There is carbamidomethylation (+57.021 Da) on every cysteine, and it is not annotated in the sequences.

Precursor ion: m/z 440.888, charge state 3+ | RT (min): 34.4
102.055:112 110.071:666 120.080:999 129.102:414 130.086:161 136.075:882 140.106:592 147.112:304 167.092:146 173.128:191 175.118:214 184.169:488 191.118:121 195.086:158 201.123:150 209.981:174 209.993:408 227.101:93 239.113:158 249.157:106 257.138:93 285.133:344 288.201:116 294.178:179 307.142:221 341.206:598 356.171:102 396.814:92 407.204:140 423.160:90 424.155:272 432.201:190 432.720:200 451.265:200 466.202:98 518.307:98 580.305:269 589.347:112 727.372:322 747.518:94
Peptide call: THAFHFELYR
Assignment confidence: confident
Close rivals: none found
Elemental formula: C63H85N17O15
Order not shown by the fragments: A3-F4, L8-Y9
Marked peaks:
  120.080 immonium F
  136.075 immonium Y
  110.071 immonium H
  727.372 y_5
  580.305 y_4
  175.118 y_1
  432.720 y_6++
  451.265 y_3
  432.201 int(FHF)
  239.113 b_2
  407.204 y_9+++
  102.055 immonium E
  356.171 int(HAF)

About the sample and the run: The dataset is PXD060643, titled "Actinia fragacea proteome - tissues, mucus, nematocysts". The analysed material came from Actinia fragacea. Digestion was done with trypsin. Spectra were acquired on Q Exactive HF.